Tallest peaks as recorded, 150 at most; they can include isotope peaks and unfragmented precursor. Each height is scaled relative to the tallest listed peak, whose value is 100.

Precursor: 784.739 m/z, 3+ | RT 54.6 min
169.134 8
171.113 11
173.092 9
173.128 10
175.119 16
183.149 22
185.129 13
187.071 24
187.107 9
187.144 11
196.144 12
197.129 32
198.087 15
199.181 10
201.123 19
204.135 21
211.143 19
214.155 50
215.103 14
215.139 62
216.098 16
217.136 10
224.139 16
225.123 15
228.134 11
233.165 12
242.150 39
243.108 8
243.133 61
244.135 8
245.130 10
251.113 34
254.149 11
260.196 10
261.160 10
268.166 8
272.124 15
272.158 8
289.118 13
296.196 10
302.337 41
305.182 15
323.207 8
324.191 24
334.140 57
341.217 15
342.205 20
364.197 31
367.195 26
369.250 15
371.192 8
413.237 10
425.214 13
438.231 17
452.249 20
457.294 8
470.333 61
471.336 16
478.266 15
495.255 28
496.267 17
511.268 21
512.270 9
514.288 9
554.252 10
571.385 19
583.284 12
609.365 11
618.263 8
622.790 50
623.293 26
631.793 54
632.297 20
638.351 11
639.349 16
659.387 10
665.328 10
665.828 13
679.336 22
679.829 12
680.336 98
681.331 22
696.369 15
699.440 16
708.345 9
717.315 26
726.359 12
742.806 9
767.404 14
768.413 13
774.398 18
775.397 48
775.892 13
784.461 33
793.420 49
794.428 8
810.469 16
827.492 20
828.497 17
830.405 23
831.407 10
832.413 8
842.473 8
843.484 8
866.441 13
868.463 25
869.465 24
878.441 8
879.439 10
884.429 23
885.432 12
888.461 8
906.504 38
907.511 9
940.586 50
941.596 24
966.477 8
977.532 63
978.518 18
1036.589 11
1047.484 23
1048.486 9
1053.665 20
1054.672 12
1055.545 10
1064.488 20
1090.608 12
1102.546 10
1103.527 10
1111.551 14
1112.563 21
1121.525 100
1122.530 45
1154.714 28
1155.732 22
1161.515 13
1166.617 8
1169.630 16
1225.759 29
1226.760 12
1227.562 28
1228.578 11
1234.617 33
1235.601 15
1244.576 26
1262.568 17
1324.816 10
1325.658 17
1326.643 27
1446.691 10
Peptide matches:
#1 (+42.01)-AHLFSQTGYNTLALIGQGAYGK (99%)
Mods: acetylation on the N-terminus; Formula: C107H162N28O32; Explained intensity: 28%; Source protein: non-specific serine/threonine protein kinase (QR46_2932, A0A132NSJ9); Location: 2-23; Organism: Giardia duodenalis; Neutral mass: 2351.195 Da
Labelled peaks:
187.107	y2-NH3+
204.135	y2+
243.108	internal GQG
251.113	b2+
364.197	b3+
367.195	y3+
438.231	y4+
495.255	y5+
511.268	b4+
512.270	b4+ M+1
622.790	b11-H2O++
623.293	b11-H2O++ M+1
631.793	b11++
632.297	b11++ M+1
679.336	b12-H2O++
679.829	b12-NH3++
680.336	y7+
708.345	b6-H2O+
726.359	b6+
793.420	y8+
794.428	y8+ M+1
884.429	b8+
885.432	b8+ M+1
906.504	y9+
907.511	y9+ M+1
977.532	y10+
1047.484	b9+
1048.486	b9+ M+1
1090.608	y11+
1103.527	b21++
1111.551	y21-NH3++
1161.515	b10+
1244.576	b11-H2O+
1262.568	b11+
1446.691	b13+
Probable second peptide in the scan: ELVATLLQQTPLLK (2+), giving b2+ 243.133, y2+ 260.196, b4+ 413.237, y4+ 470.333, b5+ 514.288, y6+ 699.440, y7+ 827.492, y8+ 940.586, y9+ 1053.665, y10+ 1154.714, y12+ 1324.816

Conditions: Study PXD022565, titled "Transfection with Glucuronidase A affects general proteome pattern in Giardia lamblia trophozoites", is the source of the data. This one is from Giardia duodenalis assemblage B. Trophozoite pellets lysed in 8 M urea, reduced, alkylated, acetone precipitated, trypsin digested; 500 ng injected in triplicate on EASY-nLC 1000 C18 60 min gradient, Q Exactive HF, top-15 data-dependent acquisition. The sample: strain: WBC6; material: trophozoites; genotype: wild type (untransfected); medium: modified TYI-S-33. The protease here was trypsin. Spectra were acquired by HCD fragmentation; the instrument was Q Exactive HF.